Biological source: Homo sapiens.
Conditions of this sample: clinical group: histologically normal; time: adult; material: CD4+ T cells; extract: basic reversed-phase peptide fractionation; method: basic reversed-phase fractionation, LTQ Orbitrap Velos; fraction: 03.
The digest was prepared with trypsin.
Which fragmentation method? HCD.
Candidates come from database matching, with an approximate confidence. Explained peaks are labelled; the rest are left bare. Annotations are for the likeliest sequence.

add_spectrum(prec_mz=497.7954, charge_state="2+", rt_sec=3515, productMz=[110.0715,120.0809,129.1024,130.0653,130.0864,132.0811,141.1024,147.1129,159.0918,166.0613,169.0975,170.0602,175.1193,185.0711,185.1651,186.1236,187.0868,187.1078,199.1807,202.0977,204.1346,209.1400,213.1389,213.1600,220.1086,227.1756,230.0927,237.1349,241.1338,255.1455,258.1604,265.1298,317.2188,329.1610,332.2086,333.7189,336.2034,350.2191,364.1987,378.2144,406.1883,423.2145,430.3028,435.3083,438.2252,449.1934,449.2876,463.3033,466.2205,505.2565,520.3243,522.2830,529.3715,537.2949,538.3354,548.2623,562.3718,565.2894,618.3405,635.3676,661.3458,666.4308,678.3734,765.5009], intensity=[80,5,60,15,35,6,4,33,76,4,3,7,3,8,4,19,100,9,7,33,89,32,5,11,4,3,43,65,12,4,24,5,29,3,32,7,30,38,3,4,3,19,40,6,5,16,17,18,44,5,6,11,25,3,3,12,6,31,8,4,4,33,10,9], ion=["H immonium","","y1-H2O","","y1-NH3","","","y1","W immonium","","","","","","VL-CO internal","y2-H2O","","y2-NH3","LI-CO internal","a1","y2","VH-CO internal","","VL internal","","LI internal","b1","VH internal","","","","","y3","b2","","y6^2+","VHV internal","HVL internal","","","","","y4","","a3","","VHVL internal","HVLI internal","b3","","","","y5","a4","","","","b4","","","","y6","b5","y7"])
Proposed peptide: [+43.0058]-WVHVLIGK 0.99
PTMs: carbamylation on the N-terminus; Elemental formula: C48H75N13O10; Calculated mass: 993.5760 Da; From protein: N-acylethanolamine-hydrolyzing acid amidase (NAAA, Q02083); Protein positions: 75-82; Taxon: Homo sapiens